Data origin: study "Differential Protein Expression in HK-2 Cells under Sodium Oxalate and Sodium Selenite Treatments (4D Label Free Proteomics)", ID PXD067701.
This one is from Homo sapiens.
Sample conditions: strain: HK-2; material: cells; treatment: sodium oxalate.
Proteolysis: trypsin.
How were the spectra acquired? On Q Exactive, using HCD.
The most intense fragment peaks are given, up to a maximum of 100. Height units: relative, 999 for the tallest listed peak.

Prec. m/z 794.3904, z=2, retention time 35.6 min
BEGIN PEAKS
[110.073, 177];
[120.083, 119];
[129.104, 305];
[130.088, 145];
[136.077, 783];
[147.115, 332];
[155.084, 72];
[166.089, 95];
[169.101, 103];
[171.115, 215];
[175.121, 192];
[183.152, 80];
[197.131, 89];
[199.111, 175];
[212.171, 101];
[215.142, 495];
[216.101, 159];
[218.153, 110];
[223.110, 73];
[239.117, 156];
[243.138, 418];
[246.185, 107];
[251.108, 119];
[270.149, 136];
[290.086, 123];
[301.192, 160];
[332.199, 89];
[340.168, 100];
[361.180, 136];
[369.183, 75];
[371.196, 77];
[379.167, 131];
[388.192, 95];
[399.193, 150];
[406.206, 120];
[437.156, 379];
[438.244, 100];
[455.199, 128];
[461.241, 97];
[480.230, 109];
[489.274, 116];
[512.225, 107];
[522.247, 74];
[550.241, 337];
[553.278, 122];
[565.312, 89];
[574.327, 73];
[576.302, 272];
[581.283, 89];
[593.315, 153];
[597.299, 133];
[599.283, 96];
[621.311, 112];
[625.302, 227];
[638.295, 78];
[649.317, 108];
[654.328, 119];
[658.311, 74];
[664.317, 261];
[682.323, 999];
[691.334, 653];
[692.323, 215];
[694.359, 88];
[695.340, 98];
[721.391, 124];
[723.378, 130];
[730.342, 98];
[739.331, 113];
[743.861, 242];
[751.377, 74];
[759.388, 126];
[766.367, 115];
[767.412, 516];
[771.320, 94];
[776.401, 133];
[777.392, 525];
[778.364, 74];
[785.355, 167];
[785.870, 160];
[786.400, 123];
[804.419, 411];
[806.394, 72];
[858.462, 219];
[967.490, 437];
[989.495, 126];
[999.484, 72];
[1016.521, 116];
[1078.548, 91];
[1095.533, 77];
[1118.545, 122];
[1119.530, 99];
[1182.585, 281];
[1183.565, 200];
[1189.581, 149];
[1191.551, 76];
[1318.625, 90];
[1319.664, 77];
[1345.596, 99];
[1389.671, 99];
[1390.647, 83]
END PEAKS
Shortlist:
#1 TPAEAEMHFLENAK	99%
Chemical formula: C69H106N18O23S
Theoretical neutral mass: 1586.7399 Da
Cleavages seen: 13 of 13
Protein: Band 4.1-like protein 3 (EPB41L3, Q9Y2J2)
Protein positions: 278-291
Neutral mass: 1586.766 Da
Fragment ions: 110.073 [H immonium], 120.083 [F immonium], 129.104 [y1-H2O], 130.088 [y1-NH3], 147.115 [y1], 171.115 [a2], 199.111 [b2], 218.153 [y2], 270.149 [b3], 332.199 [y3], 371.196 [a4], 399.193 [b4], 461.241 [y4], 574.327 [y5], 599.283 [b6], 695.340 [y12(2+)], 721.391 [y6], 743.861 [y13(2+)], 785.870 [parent-NH3(2+)], 858.462 [y7], 989.495 [y8], 1118.545 [y9], 1189.581 [y10], 1318.625 [y11], 1389.671 [y12]